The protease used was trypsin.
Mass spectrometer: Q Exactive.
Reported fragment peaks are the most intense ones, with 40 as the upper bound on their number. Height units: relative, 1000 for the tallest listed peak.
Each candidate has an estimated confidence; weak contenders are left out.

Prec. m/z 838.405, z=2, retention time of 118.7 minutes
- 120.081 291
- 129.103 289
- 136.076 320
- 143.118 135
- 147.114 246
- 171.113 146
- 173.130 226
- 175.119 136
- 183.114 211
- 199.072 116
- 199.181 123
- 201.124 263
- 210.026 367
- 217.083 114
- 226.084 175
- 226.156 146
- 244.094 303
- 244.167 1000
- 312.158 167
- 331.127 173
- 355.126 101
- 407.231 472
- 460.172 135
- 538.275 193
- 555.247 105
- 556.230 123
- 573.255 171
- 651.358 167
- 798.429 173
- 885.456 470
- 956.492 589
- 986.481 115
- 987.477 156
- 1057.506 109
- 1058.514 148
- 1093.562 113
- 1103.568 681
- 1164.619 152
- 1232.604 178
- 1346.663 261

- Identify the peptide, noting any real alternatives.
  LSENEFASFLMYPK - firm, 99%

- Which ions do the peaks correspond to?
  120.081 F immonium; 129.103 y1-H2O; 136.076 Y immonium; 147.114 y1; 173.130 a2; 183.114 b2-H2O; 199.072 internal SE-H2O; 201.124 b2; 217.083 internal SE; 226.084 internal EN-H2O; 226.156 y2-H2O; 244.094 internal EN; 244.167 y2; 312.158 b3-H2O; 331.127 internal SEN; 407.231 y3; 460.172 internal SENE; 538.275 y4; 555.247 b5-H2O; 556.230 b5-NH3; 573.255 b5; 651.358 y5; 798.429 y6; 885.456 y7; 956.492 y8; 1103.568 y9; 1232.604 y10; 1346.663 y11